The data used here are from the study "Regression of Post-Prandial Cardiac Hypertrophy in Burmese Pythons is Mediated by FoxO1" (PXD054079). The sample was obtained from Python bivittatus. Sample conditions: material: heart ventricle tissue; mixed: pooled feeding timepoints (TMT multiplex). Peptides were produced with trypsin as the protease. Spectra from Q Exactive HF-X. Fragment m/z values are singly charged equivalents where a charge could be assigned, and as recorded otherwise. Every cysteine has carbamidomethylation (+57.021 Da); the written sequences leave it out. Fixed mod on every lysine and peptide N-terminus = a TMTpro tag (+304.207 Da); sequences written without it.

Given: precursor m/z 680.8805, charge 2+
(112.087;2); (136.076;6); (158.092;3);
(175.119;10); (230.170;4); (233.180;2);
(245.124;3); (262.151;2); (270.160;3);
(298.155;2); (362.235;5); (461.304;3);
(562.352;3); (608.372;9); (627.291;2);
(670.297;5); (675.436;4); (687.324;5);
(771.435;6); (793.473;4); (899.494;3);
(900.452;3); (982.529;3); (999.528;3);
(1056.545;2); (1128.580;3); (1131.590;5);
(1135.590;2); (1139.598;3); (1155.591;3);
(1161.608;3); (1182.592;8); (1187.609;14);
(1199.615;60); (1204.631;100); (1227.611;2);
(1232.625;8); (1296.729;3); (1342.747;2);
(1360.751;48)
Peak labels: 175.119 y1 | 262.151 y2 | 900.452 y7 | 999.528 y8 | 362.235 b1 | 461.304 b2 | 608.372 b3 | 771.435 b4 | 899.494 b5 | 158.092 y1-NH3 | 245.124 y2-NH3 | 982.529 b6-H2O | 1360.751 parent | 112.087 immonium R-NH3 | 136.076 immonium Y
Candidate: GVFYQTVSR
How sure: very high, 99%
Modified residues: only the fixed ones
Bond coverage: 7 of 8
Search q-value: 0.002